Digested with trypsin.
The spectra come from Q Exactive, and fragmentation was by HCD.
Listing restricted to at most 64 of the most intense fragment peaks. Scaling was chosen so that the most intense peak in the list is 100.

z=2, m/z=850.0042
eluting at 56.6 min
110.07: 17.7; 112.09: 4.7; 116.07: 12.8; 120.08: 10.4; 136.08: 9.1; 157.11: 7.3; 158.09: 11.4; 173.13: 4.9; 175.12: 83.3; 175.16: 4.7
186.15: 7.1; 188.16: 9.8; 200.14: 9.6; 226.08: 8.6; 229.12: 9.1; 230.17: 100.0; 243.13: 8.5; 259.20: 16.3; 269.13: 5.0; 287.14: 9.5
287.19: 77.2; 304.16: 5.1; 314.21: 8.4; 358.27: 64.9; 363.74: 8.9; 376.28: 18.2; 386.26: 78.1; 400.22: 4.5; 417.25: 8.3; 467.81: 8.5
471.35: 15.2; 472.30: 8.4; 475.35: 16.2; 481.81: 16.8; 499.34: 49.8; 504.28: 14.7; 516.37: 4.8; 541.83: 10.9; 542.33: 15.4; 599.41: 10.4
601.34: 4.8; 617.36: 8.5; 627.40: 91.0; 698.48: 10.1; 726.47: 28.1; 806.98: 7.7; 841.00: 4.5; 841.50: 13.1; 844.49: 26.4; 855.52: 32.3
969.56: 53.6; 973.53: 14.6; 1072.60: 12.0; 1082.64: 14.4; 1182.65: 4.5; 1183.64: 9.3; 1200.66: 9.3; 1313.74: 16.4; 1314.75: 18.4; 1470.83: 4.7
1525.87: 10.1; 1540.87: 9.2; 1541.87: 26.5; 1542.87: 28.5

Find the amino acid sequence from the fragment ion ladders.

The precursor m/z of 850.0042 at charge 2+ translates to a neutral mass of 1697.994 Da.

y series from the C-terminal end, starting value H2O + H+ (19.018):
y1 175.12: +156.10 = R
y2 304.16: +129.04 = E
y3 417.25: +113.09 = L/I
y4 504.28: +87.03 = S
y5 617.36: +113.08 = L/I
y7 844.49: +227.13 = a gap that may be A + R, or L/I + N, or Q + V (this step gives no order)
y8 973.53: +129.04 = E
y9 1072.60: +99.07 = V
y10 1200.66: +128.06 = Q
y11 1313.74: +113.08 = L/I
Remaining mass between the last y ion and MH+: 385.26 = a gap that may be R, or G + V, after taking off the terminal +229.16 (this step gives no order)

b ladder as read from the N-terminus, with a proton (1.007) as the base:
b1 287.19: +286.18 = G with the terminal +229.16
b2 386.26: +99.07 = V
b3 499.34: +113.08 = L/I
b4 627.40: +128.06 = Q
b5 726.47: +99.07 = V
b6 855.52: +129.05 = E
b7 969.56: +114.04 = N
b8 1082.64: +113.08 = L/I

It matches [+229.1629]-GVLQVENILSLER, which is 1697.988 Da by calculation. Caveat: nothing in these steps tells L from I.

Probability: 99%
Peak labels: 175.12: y1 +R; 304.16: y2 +E; 417.25: y3 +L; 504.28: y4 +S; 617.36: y5 +L; 844.49: y7 +NI; 973.53: y8 +E; 1072.60: y9 +V; 1200.66: y10 +Q; 1313.74: y11 +L; 287.19: b1 +[+229.1629]-G; 386.26: b2 +V; 499.34: b3 +L; 627.40: b4 +Q; 726.47: b5 +V; 855.52: b6 +E; 969.56: b7 +N; 1082.64: b8 +I; 157.11: y1-H2O; 158.09: y1-NH3; 287.14: y2-NH3; 400.22: y3-NH3; 1182.65: y10-H2O; 1183.64: y10-NH3; 259.20: a1; 358.27: a2; 471.35: a3; 599.41: a4; 698.48: a5; 841.00: prec-H2O^2; 841.50: prec-NH3^2; 229.12: int. VE; 243.13: int. LE; 314.21: int. ILS; 112.09: imm(R-NH3); 230.17: tag ion; 1314.75: y11+i